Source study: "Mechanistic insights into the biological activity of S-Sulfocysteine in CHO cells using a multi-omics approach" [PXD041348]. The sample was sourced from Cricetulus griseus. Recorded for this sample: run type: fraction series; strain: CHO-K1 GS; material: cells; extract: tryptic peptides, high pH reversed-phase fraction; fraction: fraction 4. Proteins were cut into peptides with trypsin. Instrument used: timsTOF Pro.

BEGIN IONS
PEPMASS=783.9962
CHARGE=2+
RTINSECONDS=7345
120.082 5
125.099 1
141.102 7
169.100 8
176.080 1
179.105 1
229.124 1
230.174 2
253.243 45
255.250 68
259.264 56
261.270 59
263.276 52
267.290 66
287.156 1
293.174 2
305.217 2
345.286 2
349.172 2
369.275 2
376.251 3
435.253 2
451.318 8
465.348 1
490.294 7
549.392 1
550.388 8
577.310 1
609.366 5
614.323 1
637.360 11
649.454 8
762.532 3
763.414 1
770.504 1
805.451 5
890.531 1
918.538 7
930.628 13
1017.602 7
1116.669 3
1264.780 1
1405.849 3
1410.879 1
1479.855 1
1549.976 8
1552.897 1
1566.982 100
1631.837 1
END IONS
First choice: [TMTpro]-ANFPALVVK[TMTpro], probability 0.99
PTMs: a TMTpro tag on the N-terminus and a TMTpro tag on K9
Formula: C62[13C]14H125N13[15N]4O17
Monoisotopic mass: 1565.9790 Da
Error: -0.8 ppm
Explained intensity: 32%
Bond coverage: 7 of 8
Cleavage: one end was not made by the enzyme
Fragment annotation:
451.318 → y1
550.388 → y2
649.454 → y3
762.532 → y4
930.628 → y6
376.251 → b1
490.294 → b2
637.360 → b3
805.451 → b5
918.538 → b6
1017.602 → b7
1116.669 → b8
609.366 → a3
1566.982 → prec
120.082 → imm F